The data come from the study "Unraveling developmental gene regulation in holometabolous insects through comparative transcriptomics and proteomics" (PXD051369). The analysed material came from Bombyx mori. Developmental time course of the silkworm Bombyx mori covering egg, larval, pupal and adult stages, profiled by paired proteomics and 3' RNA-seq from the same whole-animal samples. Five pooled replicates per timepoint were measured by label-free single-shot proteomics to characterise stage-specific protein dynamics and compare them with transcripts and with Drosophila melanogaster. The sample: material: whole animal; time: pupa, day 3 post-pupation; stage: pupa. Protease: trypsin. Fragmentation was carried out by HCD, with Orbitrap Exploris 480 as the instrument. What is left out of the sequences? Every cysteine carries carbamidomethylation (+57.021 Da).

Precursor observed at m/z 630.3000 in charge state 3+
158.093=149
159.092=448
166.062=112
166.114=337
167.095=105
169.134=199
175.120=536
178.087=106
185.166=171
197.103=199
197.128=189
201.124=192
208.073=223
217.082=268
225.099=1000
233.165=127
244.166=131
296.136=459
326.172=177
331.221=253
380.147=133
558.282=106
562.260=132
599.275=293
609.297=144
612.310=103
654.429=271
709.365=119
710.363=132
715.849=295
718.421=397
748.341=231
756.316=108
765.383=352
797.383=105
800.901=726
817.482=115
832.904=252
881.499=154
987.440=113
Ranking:
  SHAVWEM[Oxidation]VMNELDRR [toss-up]
  SHAVWEMVM[Oxidation]NELDRR [toss-up]
Measured neutral mass: 1887.878 Da
Identified fragments (top candidate): y1 +R = 175.12, y2 +R = 331.22, y2^2 = 166.11, y12^2 = 797.38, y13^2 +A = 832.90, b2 +SH = 225.10, b3 +A = 296.14, y1-NH3 = 158.09, y12-CH4SO^2 = 765.38, y13-CH4SO^2 = 800.90, a2 = 197.10, imm(W) = 159.09